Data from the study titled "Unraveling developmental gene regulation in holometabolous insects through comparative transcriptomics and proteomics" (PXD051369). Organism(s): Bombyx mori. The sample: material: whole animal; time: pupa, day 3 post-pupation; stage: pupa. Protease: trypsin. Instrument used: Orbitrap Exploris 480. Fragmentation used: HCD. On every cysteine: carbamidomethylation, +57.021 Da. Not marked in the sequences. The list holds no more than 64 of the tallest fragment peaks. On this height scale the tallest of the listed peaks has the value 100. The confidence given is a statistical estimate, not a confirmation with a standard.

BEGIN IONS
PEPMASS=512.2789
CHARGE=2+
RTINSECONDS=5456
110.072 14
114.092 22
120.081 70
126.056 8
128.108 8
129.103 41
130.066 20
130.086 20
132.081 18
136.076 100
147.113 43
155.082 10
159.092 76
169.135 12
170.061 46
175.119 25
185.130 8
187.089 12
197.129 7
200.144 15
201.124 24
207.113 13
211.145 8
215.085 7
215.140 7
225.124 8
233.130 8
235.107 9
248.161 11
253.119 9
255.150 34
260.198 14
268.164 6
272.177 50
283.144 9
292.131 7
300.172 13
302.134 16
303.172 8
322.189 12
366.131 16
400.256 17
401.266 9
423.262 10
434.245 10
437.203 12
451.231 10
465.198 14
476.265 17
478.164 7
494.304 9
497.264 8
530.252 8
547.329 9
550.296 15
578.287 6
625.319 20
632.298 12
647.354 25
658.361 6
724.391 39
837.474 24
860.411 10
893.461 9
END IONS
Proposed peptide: WLVSDYIK 99%
Theoretical neutral mass: 1022.5437 Da; Bonds covered: 6 of 7; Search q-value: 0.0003; Measured neutral mass: 1022.543 Da
Marked peaks: 136.076 -> immonium Y; 159.092 -> immonium W; 272.177 -> a2; 147.113 -> y1; 129.103 -> y1-H2O; 724.391 -> y6; 837.474 -> y7; 130.086 -> y1-NH3; 625.319 -> y5; 366.131 -> int SDY; 302.134 -> int VSD; 465.198 -> int VSDY; 260.198 -> y2; 300.172 -> b2; 423.262 -> y3